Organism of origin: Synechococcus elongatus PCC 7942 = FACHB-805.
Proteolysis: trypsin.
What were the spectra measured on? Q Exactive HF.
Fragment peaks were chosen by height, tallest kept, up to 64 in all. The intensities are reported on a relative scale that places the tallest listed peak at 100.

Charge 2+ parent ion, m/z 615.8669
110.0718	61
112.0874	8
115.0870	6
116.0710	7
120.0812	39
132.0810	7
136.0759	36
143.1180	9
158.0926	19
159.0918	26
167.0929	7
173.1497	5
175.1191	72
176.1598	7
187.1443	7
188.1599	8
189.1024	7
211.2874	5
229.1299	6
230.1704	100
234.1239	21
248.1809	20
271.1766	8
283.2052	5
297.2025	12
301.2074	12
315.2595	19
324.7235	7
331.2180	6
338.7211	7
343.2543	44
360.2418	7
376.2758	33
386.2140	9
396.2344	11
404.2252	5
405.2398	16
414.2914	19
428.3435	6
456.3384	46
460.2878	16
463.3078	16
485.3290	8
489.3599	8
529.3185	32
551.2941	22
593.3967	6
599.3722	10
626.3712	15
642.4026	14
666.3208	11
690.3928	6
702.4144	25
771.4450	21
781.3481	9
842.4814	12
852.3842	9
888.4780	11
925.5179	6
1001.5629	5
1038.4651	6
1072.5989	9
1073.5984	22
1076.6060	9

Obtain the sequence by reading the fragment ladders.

For precursor m/z 615.8669 and charge 2+: neutral mass 1229.719 Da.

Take water plus a proton (19.018) as the start and read the y series from the C-terminus:
y1 175.1191: +156.1013 = R
y ion 460.2878: +285.1687 = unidentified residues
y ion 702.4144: +242.1266 = a gap, perhaps E + L/I
y ion 888.4780: +186.0636 = a gap, perhaps W, or A + D, or E + G
Between the last y ion and the whole peptide (MH+): 342.25 = L/I with the terminal +229.16

Reading the b ions from the N-terminus, with a proton (1.007) as the start:
b1 343.2543: +342.2470 = L/I with the terminal +229.16
b2 414.2914: +71.0371 = A
b3 529.3185: +115.0271 = D
b4 642.4026: +113.0841 = L/I
b5 771.4450: +129.0424 = E
b6 842.4814: +71.0364 = A
End of the b ladder to MH+ - H2O: 370.23 = unidentified residues

Given the precursor mass, the b ion at 842.4814 and the y ion at 175.1191 break bonds that are 214.13 apart: a gap, perhaps L/I + T

The steps fix (tmt)-LADLEA<gap 214.13>R, where a mass stands for residues that they leave open. Any L could be I.

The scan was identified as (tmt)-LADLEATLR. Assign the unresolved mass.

The gap of 214.13 is TL, calculated 214.132.
Whole peptide: calculated 1229.718 Da, measured 1229.719.

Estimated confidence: high
Peak identities:
R-NH3 immonium 112.0874
y1-NH3 158.0926
y1 175.1191
whole tag 230.1704
y2-NH3 271.1766
a1 315.2595
b1 343.2543
b2 414.2914
y4 460.2878
b3 529.3185
b4 642.4026
y6 702.4144
b5 771.4450
b6 842.4814
y8 888.4780
b7-H2O 925.5179
Likely co-fragmented peptide: (tmt)-LLHTDWADDFSAAR/3 at m/z 616.31, with y4 404.2252, b2 456.3384, y5 551.2941, b3 593.3967, y6 666.3208, y7 781.3481, y8 852.3842, y9 1038.4651